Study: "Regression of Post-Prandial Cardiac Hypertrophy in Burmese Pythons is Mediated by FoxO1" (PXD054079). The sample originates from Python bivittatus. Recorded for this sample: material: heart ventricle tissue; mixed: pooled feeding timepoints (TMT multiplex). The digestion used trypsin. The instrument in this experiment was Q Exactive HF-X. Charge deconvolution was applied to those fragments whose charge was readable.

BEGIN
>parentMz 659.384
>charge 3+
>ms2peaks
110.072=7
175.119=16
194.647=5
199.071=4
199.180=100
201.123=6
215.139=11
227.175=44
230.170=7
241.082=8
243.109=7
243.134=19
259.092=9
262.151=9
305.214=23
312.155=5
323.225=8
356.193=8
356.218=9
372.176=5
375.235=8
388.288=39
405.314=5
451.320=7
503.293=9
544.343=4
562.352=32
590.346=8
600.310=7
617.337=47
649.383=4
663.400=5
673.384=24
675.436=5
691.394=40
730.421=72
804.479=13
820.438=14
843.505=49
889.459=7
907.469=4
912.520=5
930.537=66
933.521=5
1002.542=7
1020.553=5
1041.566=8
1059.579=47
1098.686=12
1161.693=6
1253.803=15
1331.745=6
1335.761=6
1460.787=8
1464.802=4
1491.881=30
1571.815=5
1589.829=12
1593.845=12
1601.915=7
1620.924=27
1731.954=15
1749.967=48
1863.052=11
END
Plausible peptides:
#1 LLEEK[+304.2071]ESLINQLSR (confidence 99%)
Modifications: a TMTpro tag on K5; Formula: C80[13C]7H151N21[15N]2O28; Calculated monoisotopic mass: 1975.1274 Da; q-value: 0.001; Neutral mass: 1975.130 Da; Order taken from the database: none
Assigned peaks:
- 175.119: y1
- 262.151: y2
- 375.235: y3
- 503.293: y4
- 617.337: y5
- 730.421: y6
- 843.505: y7
- 930.537: y8
- 1059.579: y9
- 1491.881: y10
- 1620.924: y11
- 1749.967: y12
- 1863.052: y13
- 227.175: b2
- 356.218: b3
- 1601.915: b11
- 600.310: y5-NH3
- 912.520: y8-H2O
- 1041.566: y9-H2O
- 1731.954: y12-H2O
- 199.180: a2
- 201.123: internal-SL
- 215.139: internal-LE-CO
- 241.082: internal-EE-H2O
- 243.109: internal-NQ
- 243.134: internal-LE
- 259.092: internal-EE
- 356.193: internal-INQ
- 372.176: internal-LEE
- 544.343: internal-EK[+304.2071]-H2O
- 562.352: internal-EK[+304.2071]
- 649.383: internal-K[+304.2071]ES
- 673.384: internal-EEK[+304.2071]-H2O
- 691.394: internal-EEK[+304.2071]
- 804.479: internal-LEEK[+304.2071]
- 820.438: internal-EEK[+304.2071]E
- 305.214: cleaved tag